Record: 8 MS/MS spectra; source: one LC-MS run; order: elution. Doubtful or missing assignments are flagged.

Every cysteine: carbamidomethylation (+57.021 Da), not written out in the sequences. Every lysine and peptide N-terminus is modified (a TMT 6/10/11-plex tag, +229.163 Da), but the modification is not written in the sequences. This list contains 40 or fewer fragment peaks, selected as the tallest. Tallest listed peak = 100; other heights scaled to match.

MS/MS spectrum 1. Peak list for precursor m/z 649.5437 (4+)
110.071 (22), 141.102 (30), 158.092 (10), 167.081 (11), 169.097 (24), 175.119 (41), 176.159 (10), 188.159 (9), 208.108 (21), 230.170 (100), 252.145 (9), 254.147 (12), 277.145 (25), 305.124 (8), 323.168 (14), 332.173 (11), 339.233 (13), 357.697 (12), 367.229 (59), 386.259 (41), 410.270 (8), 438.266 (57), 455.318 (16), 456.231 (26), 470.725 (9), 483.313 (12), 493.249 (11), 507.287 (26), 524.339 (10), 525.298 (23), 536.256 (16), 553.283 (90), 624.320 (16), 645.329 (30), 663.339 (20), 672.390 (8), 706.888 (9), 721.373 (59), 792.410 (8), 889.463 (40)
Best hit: HASS[+79.9663]S[+79.9663]PES[+79.9663]PKPAPAPGSHR
Confidence: leaning, 65%
Other candidates: HAS[+79.9663]SS[+79.9663]PES[+79.9663]PKPAPAPGSHR (doubtful, 15%); HAS[+79.9663]S[+79.9663]SPES[+79.9663]PKPAPAPGSHR (doubtful, 5%); HAS[+79.9663]S[+79.9663]S[+79.9663]PESPKPAPAPGSHR (doubtful, 5%)
The peaks do not settle the modification site.
Precursor neutral mass: 2594.146 Da
Peak assignments for the leading candidate:
230.170,cleaved tag
553.283,y5
367.229,b1
721.373,y7
438.266,b2
175.119,y1
889.463,y9
141.102,internal-PA-CO
456.231,y4
507.287,b3-H2O
277.145,y5++
169.097,internal-PA
525.298,b3
110.071,Imm-H
455.318,internal-PK
624.320,y6
536.256,y5-NH3
323.168,internal-PAPG
339.233,a1
254.147,b3-H2O++
158.092,y1-NH3
410.270,a2
672.390,y11++
792.410,y8

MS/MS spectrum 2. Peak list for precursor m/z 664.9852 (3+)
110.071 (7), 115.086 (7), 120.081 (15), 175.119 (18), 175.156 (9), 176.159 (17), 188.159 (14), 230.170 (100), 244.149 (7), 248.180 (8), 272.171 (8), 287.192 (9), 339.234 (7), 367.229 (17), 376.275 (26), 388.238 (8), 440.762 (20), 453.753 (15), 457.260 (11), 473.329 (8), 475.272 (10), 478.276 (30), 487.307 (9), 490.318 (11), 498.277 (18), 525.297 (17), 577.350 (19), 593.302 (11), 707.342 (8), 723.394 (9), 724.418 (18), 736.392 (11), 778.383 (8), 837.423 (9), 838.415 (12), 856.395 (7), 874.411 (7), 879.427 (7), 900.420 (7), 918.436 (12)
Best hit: GTS[+79.9663]AEQDNRFSNK as its M+1 isotope
Confidence: tentative, 60%
Other candidates: GTSAEQDN[+0.9840]RFS[+79.9663]NK (doubtful, 10%); GTSAEQDNRFS[+79.9663]NK as its M+1 isotope (doubtful, 5%)
Precursor neutral mass: 1991.934 Da (M+1 peak)
Peak assignments for the leading candidate:
230.170,cleaved tag
376.275,y1
440.762,y5++
577.350,y3
724.418,y4
120.081,Imm-F
457.260,b3-H3PO4
490.318,y2
287.192,b1
388.238,b2
900.420,b7-H3PO4

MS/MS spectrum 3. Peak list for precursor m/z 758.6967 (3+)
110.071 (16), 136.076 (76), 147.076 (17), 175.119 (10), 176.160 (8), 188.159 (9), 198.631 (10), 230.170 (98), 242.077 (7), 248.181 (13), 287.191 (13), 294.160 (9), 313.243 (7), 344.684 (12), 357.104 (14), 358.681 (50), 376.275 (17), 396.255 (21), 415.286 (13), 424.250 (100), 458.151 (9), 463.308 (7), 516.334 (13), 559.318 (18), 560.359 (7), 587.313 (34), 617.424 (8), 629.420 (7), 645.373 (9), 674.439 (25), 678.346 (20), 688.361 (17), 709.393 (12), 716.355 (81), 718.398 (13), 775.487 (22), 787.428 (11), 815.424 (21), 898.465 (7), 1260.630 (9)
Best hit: GHYEVTGS[+79.9663]DDETGKLQ
Confidence: leaning, 80%
Other candidates: GHYEVT[+79.9663]GSDDETGKLQ (doubtful, 15%)
The peaks do not settle the modification site.
Precursor neutral mass: 2273.068 Da
Peak assignments for the leading candidate:
424.250,b2
230.170,cleaved tag
716.355,b4
136.076,Imm-Y
358.681,b4++
587.313,b3
674.439,y4
775.487,y5
396.255,a2
815.424,b5
559.318,a3
688.361,a4
147.076,y1
110.071,Imm-H
287.191,b1
516.334,internal-TGK
415.286,internal-GK
787.428,a5
294.160,b3++
1260.630,y10-H3PO4
645.373,internal-ETGK
617.424,y3
629.420,internal-TGKL
898.465,b6-H2O

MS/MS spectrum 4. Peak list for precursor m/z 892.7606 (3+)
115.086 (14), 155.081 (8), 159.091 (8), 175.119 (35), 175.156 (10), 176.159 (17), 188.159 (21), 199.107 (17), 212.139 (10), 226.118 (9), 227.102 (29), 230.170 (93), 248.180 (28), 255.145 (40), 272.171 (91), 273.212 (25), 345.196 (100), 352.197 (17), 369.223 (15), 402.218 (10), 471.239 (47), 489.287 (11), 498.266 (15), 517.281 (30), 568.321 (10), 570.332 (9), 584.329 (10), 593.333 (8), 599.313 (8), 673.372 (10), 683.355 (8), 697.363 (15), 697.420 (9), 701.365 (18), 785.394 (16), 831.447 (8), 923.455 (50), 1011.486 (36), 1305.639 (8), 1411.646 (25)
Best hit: N[+0.9840]GS[+79.9663]PNKQPSSEPEWTPEPR
Confidence: fairly confident, 90%
Modifications: deamidation on N1 and phosphorylation on S3
Molecular formula: C107[13C]8H177N28[15N]2O41P
Matched intensity: 63%
Precursor neutral mass: 2675.260 Da
Peak assignments:
345.196,b1
230.170,cleaved tag
272.171,y2
471.239,b3-H3PO4
255.145,y2-NH3
1011.486,y8
175.119,y1
227.102,internal-EP
1411.646,y12
199.107,internal-TP
785.394,y6
498.266,y4
402.218,b2
584.329,b7-H3PO4++
226.118,internal-QP
697.420,internal-PNKQ
599.313,y5
159.091,Imm-W

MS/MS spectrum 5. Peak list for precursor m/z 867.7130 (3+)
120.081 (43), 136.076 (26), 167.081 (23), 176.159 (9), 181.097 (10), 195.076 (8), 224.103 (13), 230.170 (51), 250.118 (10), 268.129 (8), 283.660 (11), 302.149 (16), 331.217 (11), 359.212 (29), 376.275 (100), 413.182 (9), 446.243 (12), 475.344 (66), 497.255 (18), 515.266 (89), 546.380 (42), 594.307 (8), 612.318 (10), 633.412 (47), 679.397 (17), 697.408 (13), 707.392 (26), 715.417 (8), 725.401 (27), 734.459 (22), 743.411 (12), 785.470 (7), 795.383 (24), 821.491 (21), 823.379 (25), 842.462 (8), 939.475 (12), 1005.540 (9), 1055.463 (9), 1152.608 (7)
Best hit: ESS[+79.9663]PLYS[+79.9663]PTFS[+79.9663]DSTSAVK
Confidence: fairly confident, 85%
Other candidates: ESS[+79.9663]PLY[+79.9663]SPTFS[+79.9663]DSTSAVK (doubtful, 5%)
The peaks do not settle the modification site.
Modifications: phosphorylation on S3, phosphorylation on S7 and phosphorylation on S11
Molecular formula: C99[13C]8H170N21[15N]2O45P3
Matched intensity: 73%
Precursor neutral mass: 2600.117 Da
Peak assignments for the leading candidate:
376.275,y1
515.266,b3-H3PO4
475.344,y2
230.170,cleaved tag
633.412,y4
120.081,Imm-F
546.380,y3
359.212,b1
725.401,b5-H3PO4
136.076,Imm-Y
823.379,b5
795.383,a5
734.459,y5
821.491,y6
446.243,b2
331.217,a1
612.318,b4-H3PO4
1055.463,b7-H3PO4
1005.540,y8-H3PO4
1152.608,y9-H3PO4

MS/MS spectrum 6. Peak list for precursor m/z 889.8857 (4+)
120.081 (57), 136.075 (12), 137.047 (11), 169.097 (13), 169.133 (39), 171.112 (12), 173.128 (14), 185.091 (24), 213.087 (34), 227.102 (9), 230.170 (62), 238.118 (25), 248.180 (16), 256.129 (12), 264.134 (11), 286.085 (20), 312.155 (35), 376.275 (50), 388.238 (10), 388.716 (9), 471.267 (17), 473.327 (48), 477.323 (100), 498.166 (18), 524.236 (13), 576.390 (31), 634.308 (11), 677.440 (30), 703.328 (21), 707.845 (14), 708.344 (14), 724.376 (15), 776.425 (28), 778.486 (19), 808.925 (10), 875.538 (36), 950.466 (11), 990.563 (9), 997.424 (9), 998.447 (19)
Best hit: RQFDEESLES[+79.9663]FS[+79.9663]S[+79.9663]M[+15.9949]PDPVDPTTVTK
Confidence: doubtful, 25%
Other candidates: RQFDEES[+79.9663]LES[+79.9663]FS[+79.9663]SM[+15.9949]PDPVDPTTVTK (doubtful, 20%); RQFDEES[+79.9663]LES[+79.9663]FSS[+79.9663]M[+15.9949]PDPVDPTTVTK (doubtful, 20%); RQFDEES[+79.9663]LESFS[+79.9663]S[+79.9663]M[+15.9949]PDPVDPTTVTK (doubtful, 20%)
The peaks do not settle the modification site.
Precursor neutral mass: 3555.514 Da
Peak assignments for the leading candidate:
477.323,y2
230.170,cleaved tag
120.081,Imm-F
376.275,y1
875.538,y6
312.155,internal-DPV
576.390,y3
677.440,y4
776.425,b4
778.486,y5
524.236,internal-PDPVD
388.716,b4++
990.563,y7

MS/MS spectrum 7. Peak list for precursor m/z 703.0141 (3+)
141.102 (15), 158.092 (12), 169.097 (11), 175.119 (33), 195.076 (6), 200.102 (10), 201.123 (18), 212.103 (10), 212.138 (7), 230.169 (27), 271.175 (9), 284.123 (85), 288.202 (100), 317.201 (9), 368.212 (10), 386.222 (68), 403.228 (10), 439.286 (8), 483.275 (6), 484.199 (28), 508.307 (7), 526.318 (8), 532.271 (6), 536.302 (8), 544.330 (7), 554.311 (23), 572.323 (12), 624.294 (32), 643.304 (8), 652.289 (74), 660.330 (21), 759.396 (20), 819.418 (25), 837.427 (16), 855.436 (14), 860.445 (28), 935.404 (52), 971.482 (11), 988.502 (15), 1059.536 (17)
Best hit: SS[+79.9663]PAPADIAQTVQEDLR
Confidence: confident, 98%
Modifications: phosphorylation on S2
Molecular formula: C83[13C]4H145N23[15N]O34P
Matched intensity: 86%
Precursor neutral mass: 2106.020 Da
Cleavage: one end was not made by the enzyme
Peak assignments:
288.202,y2
284.123,internal-PAD
652.289,b4
386.222,b2-H3PO4
935.404,b7
175.119,y1
624.294,a4
484.199,b2
860.445,y7
230.169,cleaved tag
554.311,b4-H3PO4
660.330,y5
759.396,y6
201.123,internal-TV
1059.536,y9
837.427,b7-H3PO4
141.102,internal-PA-CO
988.502,y8
158.092,y1-NH3
169.097,internal-PA
971.482,y8-NH3
403.228,y3
200.102,internal-AQ
317.201,b1
271.175,y2-NH3
643.304,y5-NH3
483.275,b3-H3PO4
532.271,y4

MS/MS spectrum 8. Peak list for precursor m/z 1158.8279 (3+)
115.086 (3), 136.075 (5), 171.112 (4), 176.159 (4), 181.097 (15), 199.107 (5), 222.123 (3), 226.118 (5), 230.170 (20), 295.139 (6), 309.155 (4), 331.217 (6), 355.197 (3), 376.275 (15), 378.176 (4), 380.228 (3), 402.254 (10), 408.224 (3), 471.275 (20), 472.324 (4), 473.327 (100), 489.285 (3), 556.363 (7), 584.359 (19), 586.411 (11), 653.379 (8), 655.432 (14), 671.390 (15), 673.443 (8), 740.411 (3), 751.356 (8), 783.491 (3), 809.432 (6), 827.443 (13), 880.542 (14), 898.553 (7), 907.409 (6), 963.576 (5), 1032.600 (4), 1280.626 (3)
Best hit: TASIS[+79.9663]S[+79.9663]S[+79.9663]PSEGTPTVGSYGCT[+79.9663]PQSLPK
Confidence: doubtful, 20%
Other candidates: TASIS[+79.9663]S[+79.9663]S[+79.9663]PSEGT[+79.9663]PTVGSYGCTPQSLPK (doubtful, 15%); TAS[+79.9663]ISS[+79.9663]S[+79.9663]PS[+79.9663]EGTPTVGSYGCTPQSLPK (doubtful, 10%); TASIS[+79.9663]SS[+79.9663]PS[+79.9663]EGTPTVGSYGCT[+79.9663]PQSLPK (doubtful, 5%)
The peaks do not settle the modification site.
Precursor neutral mass: 3473.462 Da
Peak assignments for the leading candidate:
473.327,y2
230.170,cleaved tag
471.275,b3-H2O
584.359,b4-H2O
376.275,y1
181.097,internal-TP-H2O
671.390,b5-H3PO4
880.542,y6-H2O
655.432,y4-H2O
586.411,y3
402.254,b2
751.356,b5-H2O
673.443,y4
898.553,y6
331.217,b1
199.107,internal-TP
226.118,internal-PQ
136.075,Imm-Y
171.112,internal-TP-CO
783.491,y5-H2O
355.197,internal-PTVG
489.285,b3

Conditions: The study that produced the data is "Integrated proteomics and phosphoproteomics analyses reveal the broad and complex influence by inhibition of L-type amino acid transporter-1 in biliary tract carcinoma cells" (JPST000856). The sample material stems from Homo sapiens. The sample: strain: KKU-100; material: biliary tract cancer cells; extract: IMAC phosphopeptide enrichment. Enzymatic digestion was performed using trypsin. Recorded on Q Exactive.